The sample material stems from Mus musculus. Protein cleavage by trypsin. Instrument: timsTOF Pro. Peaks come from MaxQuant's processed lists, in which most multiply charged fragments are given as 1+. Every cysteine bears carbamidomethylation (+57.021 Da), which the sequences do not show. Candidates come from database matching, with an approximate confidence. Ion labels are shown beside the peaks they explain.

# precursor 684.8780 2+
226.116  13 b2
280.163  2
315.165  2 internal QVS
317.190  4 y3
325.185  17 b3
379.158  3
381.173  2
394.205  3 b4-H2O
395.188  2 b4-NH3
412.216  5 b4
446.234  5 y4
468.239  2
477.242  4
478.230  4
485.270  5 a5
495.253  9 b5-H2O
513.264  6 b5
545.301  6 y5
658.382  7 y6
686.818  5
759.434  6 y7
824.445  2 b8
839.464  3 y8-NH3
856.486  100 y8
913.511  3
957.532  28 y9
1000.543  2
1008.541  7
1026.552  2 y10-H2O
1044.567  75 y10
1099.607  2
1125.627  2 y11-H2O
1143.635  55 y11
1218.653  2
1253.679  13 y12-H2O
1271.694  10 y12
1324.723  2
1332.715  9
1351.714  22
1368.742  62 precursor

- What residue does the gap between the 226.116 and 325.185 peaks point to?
  The spacing of 99.069 matches valine (V), whose residue mass is 99.068.

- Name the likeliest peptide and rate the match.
  - PQVSTPTLVEAAR - 99%

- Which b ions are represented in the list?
  b2, b3, b4, b5 and b8.